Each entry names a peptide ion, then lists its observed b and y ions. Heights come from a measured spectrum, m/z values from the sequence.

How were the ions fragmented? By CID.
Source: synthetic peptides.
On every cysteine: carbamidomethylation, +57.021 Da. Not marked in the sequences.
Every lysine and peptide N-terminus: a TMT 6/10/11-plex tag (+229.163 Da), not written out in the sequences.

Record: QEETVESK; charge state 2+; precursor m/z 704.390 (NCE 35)
358.2288(549) [b1]  376.2757(669) [y1]  461.2581(20) [y6^2]  463.3078(679) [y2]  487.2714(879) [b2]  525.7795(40) [y7^2]
592.3503(579) [y3]  616.3140(799) [b3]  691.4188(310) [y4]  717.3616(270) [b4]  792.4664(739) [y5]  816.4301(689) [b5]
921.5090(829) [y6]  945.4727(719) [b6]  1032.5046(250) [b7]  1050.5516(999) [y7]

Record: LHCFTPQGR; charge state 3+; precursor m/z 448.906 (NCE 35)
175.1190(20) [y1]  229.1295(140) [y4^2]  232.1404(30) [y2]  240.6602(80) [b2^2]  279.6534(90) [y5^2]  320.6756(659) [b3^2]
343.2543(110) [b1]  360.1990(60) [y3]  394.2097(390) [b4^2]  433.2029(320) [y7^2]  457.2518(999) [y4]  480.3132(689) [b2]
493.2600(10) [b6^2]  501.7323(20) [y8^2]  557.2892(20) [b7^2]  558.2994(579) [y5]  640.3438(90) [b3]  705.3679(210) [y6]
787.4122(20) [b4]  865.3985(20) [y7]  888.4599(40) [b5]

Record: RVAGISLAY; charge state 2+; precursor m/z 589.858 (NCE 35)
182.0812(30) [y1]  253.1183(50) [y2]  307.2028(20) [b4^2]  363.7448(30) [b5^2]  386.2713(10) [b1]  407.2608(170) [b6^2]
463.8029(480) [b7^2]  485.3397(130) [b2]  499.3214(999) [b8^2]  556.3768(10) [b3]  613.3983(10) [b4]  726.4824(60) [b5]
813.5144(80) [b6]  926.5984(100) [b7]  997.6356(70) [b8]

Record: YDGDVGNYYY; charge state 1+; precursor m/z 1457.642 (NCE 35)
508.2078(410) [y3]  565.2819(50) [b3]  679.2722(20) [y5]  680.3089(999) [b4]  778.3406(10) [y6]  779.3773(290) [b5]
836.3987(140) [b6]  950.3890(589) [y8]  1113.5050(939) [b8]  1276.5684(999) [b9]

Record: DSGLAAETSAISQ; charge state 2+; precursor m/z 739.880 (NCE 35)
234.1084(200) [y2]  345.1971(90) [b1]  347.1925(70) [y3]  418.2296(30) [y4]  505.2617(70) [y5]  602.3347(110) [b4]
606.3093(140) [y6]  673.3718(190) [b5]  744.4089(40) [b6]  806.3890(90) [y8]  873.4515(240) [b7]  877.4261(60) [y9]
974.4992(160) [b8]  990.5102(10) [y10]  1061.5312(90) [b9]  1132.5684(300) [b10]  1134.5637(40) [y12]  1245.6525(999) [b11]
1332.6844(180) [b12]

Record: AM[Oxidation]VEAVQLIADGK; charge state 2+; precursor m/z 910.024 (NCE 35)
301.2073(50) [b1]  376.2757(40) [y1]  433.2972(999) [y2]  448.2427(50) [b2]  547.3112(50) [b3]  548.3242(140) [y3]
619.3613(290) [y4]  676.3537(130) [b4]  732.4453(200) [y5]  747.3909(130) [b5]  845.5294(160) [y6]  846.4592(230) [b6]
973.5880(190) [y7]  974.5178(170) [b7]  1072.6564(110) [y8]  1087.6019(160) [b8]  1143.6935(180) [y9]  1200.6859(190) [b9]
1271.7230(80) [b10]  1272.7361(160) [y10]  1371.8044(70) [y11]  1386.7500(559) [b11]  1443.7715(20) [b12]  1518.8398(40) [y12]